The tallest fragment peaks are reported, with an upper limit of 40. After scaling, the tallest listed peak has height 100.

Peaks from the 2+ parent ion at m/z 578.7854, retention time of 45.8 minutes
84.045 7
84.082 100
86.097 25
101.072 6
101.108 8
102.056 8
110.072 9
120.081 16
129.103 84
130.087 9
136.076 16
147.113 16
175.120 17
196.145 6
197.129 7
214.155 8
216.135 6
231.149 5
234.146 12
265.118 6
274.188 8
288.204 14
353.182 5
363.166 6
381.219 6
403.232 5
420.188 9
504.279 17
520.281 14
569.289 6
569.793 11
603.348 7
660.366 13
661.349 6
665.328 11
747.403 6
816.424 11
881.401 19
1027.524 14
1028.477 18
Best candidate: KFTDFDEVR
Reliability: 99%
Modified residues: none
Chemical formula: C52H77N13O17
Monoisotopic mass: 1155.5560 Da
Precursor error: +0.2 ppm
Bonds covered: 6 of 8
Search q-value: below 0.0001
Neutral mass: 1155.556 Da
Peak identities: immonium E-H2O at 84.045, immonium K-NH3 at 84.082, a1 at 101.108, immonium E at 102.056, immonium F at 120.081, y1 at 175.120, y2 at 274.188, y3 at 403.232, y5 at 665.328, y7 at 881.401, y8 at 1028.477

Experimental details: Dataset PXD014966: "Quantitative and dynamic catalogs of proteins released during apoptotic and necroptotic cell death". The sample was taken from Homo sapiens. Digestion enzyme: trypsin. Note that fragmentation was by HCD.